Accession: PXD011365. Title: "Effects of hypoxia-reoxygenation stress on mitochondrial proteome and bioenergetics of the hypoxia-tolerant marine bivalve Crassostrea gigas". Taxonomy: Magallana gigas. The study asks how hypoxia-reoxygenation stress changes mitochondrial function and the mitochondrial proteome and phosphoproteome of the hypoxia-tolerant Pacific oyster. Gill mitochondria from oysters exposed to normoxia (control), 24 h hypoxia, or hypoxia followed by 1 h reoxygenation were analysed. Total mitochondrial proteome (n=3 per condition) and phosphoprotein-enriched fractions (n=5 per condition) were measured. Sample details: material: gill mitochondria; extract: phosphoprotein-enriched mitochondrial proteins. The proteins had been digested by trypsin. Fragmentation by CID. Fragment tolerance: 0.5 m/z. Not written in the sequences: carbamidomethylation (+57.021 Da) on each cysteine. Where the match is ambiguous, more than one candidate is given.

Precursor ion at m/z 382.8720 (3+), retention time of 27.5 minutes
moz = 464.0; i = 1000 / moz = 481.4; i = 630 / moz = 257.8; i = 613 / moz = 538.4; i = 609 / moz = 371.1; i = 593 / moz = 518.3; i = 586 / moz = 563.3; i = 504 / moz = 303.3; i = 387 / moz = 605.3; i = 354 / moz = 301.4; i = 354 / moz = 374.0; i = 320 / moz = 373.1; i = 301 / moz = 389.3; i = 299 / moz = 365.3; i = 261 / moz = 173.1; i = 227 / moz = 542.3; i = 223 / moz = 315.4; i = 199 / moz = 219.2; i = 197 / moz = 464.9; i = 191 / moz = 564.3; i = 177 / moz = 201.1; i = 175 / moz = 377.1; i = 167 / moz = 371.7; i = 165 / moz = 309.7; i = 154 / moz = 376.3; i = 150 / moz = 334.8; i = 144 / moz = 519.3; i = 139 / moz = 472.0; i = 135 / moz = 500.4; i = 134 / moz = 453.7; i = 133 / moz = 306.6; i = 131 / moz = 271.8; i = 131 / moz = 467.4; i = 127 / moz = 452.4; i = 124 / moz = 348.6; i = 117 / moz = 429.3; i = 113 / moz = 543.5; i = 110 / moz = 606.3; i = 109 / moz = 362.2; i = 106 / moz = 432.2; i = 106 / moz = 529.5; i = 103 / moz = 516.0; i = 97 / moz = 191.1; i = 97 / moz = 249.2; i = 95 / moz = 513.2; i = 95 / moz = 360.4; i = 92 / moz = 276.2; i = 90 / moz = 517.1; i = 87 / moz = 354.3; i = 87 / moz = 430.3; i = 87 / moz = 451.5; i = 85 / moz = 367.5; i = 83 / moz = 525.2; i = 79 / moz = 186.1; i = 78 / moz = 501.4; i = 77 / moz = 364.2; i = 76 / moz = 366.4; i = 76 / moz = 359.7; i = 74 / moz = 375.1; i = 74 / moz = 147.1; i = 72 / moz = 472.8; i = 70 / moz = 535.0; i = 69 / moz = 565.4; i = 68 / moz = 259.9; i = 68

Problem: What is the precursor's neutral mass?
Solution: (m/z − 1.00728) × 3 = 1145.594 Da.

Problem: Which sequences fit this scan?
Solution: ANKDISELEK, 0.99

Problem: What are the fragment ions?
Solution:
147.1  y1
186.1  b2
259.9  y4²⁺
271.8  b5²⁺
276.2  y2
303.3  y5²⁺
315.4  b6²⁺
359.7  y6²⁺
377.1  parent-H2O³⁺
389.3  y3
429.3  b4
481.4  y8²⁺
518.3  y4
519.3  y4 13C
525.2  b5-NH3
538.4  y9²⁺
542.3  b5
605.3  y5
606.3  y5 13C